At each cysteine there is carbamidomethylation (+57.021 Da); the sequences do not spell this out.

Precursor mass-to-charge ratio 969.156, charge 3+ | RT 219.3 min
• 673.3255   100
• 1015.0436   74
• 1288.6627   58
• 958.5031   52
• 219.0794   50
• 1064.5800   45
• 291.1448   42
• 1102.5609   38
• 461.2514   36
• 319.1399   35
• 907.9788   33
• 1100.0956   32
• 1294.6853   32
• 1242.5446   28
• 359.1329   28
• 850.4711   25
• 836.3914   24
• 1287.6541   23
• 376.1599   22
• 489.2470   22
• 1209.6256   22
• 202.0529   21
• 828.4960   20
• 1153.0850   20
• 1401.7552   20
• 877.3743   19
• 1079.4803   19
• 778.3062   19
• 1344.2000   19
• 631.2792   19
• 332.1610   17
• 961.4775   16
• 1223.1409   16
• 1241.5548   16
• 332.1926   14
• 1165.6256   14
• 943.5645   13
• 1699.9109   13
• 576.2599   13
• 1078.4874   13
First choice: AM(ox)LEDMAVLTN(deam)GQLITEDAGLKLENAK
ID confidence: confident, 98%
Molecular formula: C123H209N31O45S2
Matched intensity: 49%
Bonds covered: 14 of 26
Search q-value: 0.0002
Assigned peaks: 219.0794 (b2), 332.1610 (b3), 332.1926 (y3), 778.3062 (b7), 850.4711 (y16^2), 877.3743 (b8), 907.9788 (y17^2), 943.5645 (y9), 958.5031 (y18^2), 1015.0436 (y19^2), 1064.5800 (y20^2), 1100.0956 (y21^2), 1165.6256 (y22^2), 1223.1409 (y23^2), 1287.6541 (b24^2), 1288.6627 (y12), 1344.2000 (y25^2), 1401.7552 (y13), 1699.9109 (y16)

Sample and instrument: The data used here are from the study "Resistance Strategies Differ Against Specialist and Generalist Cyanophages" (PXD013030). Experimental condition: organism: Synechococcus; treatment: uninfected. The peptides result from digestion with trypsin. The fragmentation method was HCD, and the measurements were made on Q Exactive.